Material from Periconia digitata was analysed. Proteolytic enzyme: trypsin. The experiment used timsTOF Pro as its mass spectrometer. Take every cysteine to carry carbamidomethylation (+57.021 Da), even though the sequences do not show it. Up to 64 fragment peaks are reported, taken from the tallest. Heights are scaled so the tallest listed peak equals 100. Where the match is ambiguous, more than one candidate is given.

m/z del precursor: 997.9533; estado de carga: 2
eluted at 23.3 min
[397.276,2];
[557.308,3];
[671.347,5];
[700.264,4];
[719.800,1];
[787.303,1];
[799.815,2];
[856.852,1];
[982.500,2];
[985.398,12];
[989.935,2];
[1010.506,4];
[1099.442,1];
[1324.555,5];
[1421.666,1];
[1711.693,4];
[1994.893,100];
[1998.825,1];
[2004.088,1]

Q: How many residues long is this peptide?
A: 17 residues.

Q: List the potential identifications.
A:
1) AVLLCNPQNPTSSCYDR | 99%

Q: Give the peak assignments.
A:
* 397.276 = b4
* 557.308 = b5
* 671.347 = b6
* 700.264 = y5
* 719.800 = y12++
* 787.303 = y6
* 799.815 = y13++
* 985.398 = y8
* 1010.506 = b9
* 1099.442 = y9
* 1324.555 = y11
* 1711.693 = y14
* 1994.893 = prec